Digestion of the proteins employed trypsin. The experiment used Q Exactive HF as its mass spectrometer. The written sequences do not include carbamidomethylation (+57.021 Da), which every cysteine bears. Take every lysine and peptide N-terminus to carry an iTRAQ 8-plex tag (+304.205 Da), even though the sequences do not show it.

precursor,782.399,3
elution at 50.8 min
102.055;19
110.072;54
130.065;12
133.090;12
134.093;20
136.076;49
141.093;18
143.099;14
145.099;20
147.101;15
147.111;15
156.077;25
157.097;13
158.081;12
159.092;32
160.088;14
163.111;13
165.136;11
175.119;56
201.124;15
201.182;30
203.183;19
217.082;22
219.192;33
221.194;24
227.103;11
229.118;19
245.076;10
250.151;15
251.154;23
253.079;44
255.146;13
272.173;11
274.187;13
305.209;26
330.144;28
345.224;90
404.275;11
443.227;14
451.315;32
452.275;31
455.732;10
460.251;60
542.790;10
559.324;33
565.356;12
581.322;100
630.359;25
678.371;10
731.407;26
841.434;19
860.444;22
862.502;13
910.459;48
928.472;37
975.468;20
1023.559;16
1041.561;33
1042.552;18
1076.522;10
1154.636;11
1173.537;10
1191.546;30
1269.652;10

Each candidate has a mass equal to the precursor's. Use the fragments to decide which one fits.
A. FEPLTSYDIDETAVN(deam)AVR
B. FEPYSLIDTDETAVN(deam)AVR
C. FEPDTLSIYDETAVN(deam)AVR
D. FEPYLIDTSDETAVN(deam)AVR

The peptide is FEPYSLIDTDETAVN(deam)AVR (B).

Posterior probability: 0.99
Ion assignments: 102.055 imm E, 136.076 imm Y, 175.119 y1, 201.124 int(SL), 217.082 int(DT), 227.103 int(EP), 229.118 int(ID), 245.076 int(DE), 274.187 y2, 345.224 y3, 443.227 y4-NH3, 452.275 b1, 460.251 y4, 559.324 y5, 581.322 b2, 630.359 y6, 678.371 b3, 731.407 y7, 841.434 b4, 860.444 y8, 910.459 b5-H2O, 928.472 b5, 975.468 y9, 1023.559 b6-H2O, 1041.561 b6, 1076.522 y10, 1154.636 b7, 1173.537 y11-H2O, 1191.546 y11, 1269.652 b8